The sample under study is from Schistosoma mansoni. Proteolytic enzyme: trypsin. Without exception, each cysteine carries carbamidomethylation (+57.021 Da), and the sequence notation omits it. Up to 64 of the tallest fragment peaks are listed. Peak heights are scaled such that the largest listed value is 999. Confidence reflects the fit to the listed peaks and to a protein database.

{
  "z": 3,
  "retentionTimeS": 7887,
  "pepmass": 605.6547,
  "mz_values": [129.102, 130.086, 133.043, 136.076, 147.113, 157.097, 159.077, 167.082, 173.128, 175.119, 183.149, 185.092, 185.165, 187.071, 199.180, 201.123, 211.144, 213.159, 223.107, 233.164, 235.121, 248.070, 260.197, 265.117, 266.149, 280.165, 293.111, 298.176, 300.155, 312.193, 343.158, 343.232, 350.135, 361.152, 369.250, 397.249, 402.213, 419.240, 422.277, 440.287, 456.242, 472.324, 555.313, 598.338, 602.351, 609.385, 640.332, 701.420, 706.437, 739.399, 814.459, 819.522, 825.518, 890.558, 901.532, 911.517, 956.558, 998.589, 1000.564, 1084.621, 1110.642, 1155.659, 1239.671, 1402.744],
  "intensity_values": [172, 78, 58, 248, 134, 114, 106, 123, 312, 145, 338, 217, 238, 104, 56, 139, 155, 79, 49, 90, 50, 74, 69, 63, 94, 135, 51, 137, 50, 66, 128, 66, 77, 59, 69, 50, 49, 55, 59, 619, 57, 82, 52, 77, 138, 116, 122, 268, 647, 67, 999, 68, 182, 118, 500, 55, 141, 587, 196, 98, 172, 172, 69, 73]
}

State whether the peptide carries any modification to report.
No, none to report.

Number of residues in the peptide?
Its length is 18 residues.

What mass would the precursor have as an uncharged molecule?
It is 1813.942 Da, since (m/z − 1.00728) × 3 gives that value.

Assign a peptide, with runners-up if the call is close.
DAICSIAGAMGSLKPPVK [0.99]

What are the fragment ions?
- y(1)-H2O, 129.102
- y(1)-NH3, 130.086
- imm. C(cam), 133.043
- y(1), 147.113
- a(2), 159.077
- b(2), 187.071
- b(3), 300.155
- y(3), 343.232
- y(4)-H2O, 422.277
- y(4), 440.287
- y(8), 825.518
- y(9), 956.558
- y(11), 1084.621
- y(12), 1155.659

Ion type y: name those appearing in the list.
y1, y3, y4, y8, y9, y11 and y12.

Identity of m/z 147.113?
m/z 147.113 is labelled y(1), which refers to the last residue (K), charge 1+.